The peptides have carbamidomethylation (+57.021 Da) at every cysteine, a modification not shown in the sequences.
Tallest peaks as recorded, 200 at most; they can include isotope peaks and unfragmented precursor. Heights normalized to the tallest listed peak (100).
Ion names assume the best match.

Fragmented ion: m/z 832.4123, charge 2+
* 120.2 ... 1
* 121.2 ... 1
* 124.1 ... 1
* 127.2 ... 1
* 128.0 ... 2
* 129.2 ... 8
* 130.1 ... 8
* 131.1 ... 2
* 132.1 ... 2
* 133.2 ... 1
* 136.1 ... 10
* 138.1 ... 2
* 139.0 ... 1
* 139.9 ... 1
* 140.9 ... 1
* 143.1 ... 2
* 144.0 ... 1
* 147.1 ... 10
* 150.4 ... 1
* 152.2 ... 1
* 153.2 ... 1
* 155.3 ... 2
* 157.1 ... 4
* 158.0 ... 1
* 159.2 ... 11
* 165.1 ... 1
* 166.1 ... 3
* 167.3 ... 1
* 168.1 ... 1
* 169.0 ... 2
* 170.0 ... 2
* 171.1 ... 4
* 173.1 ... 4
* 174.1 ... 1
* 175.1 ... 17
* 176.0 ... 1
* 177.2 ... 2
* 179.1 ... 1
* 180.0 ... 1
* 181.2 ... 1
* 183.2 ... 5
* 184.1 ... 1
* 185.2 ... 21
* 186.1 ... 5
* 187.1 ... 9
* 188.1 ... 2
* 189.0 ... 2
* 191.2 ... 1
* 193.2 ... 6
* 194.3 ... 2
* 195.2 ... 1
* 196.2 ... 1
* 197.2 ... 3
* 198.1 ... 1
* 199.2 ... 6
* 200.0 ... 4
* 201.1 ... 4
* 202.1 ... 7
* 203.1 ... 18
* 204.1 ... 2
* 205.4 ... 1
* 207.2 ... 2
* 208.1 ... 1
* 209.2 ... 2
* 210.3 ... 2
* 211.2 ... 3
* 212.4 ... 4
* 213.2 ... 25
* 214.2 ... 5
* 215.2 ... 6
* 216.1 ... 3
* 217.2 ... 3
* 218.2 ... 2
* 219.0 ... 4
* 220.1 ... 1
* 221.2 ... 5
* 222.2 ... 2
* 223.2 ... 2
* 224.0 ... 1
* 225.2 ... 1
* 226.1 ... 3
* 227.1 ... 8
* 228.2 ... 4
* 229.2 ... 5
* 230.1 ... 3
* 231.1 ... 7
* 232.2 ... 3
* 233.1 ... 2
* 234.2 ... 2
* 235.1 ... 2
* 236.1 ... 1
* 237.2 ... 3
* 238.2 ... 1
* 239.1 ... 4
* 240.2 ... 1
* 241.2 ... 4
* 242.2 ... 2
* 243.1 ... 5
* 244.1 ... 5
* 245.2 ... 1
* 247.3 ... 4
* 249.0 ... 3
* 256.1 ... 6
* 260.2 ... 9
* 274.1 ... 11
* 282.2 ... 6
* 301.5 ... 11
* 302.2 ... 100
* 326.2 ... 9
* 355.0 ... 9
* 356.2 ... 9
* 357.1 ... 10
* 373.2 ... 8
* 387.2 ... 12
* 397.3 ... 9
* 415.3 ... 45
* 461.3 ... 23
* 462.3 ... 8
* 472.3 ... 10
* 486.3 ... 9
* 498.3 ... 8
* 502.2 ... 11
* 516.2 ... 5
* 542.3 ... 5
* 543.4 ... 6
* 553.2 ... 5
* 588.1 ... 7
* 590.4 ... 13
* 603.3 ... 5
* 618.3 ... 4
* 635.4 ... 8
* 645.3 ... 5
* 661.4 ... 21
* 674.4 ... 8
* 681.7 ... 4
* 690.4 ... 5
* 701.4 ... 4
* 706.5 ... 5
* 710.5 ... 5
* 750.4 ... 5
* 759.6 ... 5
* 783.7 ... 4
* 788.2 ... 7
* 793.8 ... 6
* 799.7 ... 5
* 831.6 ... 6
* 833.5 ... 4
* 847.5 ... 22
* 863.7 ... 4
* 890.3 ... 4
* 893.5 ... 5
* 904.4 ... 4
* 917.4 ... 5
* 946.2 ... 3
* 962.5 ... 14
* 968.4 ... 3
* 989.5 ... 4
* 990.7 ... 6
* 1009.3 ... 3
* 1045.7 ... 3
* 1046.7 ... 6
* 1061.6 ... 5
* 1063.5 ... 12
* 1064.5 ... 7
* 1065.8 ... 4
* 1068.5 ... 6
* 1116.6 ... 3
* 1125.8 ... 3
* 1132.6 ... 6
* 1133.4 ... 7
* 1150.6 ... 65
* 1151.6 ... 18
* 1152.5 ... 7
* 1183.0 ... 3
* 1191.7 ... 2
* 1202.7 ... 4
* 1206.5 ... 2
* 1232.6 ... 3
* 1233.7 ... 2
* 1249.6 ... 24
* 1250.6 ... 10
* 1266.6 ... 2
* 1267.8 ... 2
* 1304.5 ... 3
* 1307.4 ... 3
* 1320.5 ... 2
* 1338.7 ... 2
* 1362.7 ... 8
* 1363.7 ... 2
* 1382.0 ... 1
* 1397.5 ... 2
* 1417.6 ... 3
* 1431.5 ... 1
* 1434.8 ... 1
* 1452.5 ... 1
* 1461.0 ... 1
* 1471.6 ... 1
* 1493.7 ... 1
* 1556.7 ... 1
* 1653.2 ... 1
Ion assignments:
mz,ion
147.1,y1
260.2,y2
461.3,y4
590.4,y5
661.4,y6
847.5,y7
962.5,y8
1063.5,y9
1150.6,y10
1249.6,y11
1362.7,y12
203.1,b2
302.2,b3
415.3,b4
129.2,y1-H2O
130.1,y1-NH3
356.2,y3-H2O
1132.6,y10-H2O
1232.6,y11-NH3
185.2,b2-H2O
397.3,b4-H2O
175.1,a2
274.1,a3
387.2,a4
486.3,a5
674.4,a7
159.2,imm W
462.3,y4 iso1
1064.5,y9 iso1
1151.6,y10 iso1
1233.7,y11-NH3 iso1
1250.6,y11 iso1
1363.7,y12 iso1
Proposed peptides: {"SDVLVSTDWAESNLK": "99%"}
Modifications: none
Elemental formula: C72H114N18O27
Theoretical neutral mass: 1662.8101 Da
Precursor error: -0.0 ppm
Explained intensity: 49%
Bonds covered: 12 of 14
Organism: Mycolicibacterium smegmatis
Neutral mass: 1662.810 Da
Residues whose order the peaks leave open: S1-D2, S12-N13

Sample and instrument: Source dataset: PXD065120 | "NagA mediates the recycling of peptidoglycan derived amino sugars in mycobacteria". The specimen is from Mycolicibacterium smegmatis. Sample conditions: material: whole cells; medium: Middlebrook 7H9; time: mid-exponential phase (OD600 0.8); genotype: nagA deletion mutant. Enzyme: trypsin. Mass spectrometer used: Orbitrap Fusion. Fragments were measured at unit resolution, so match them within 0.5 m/z.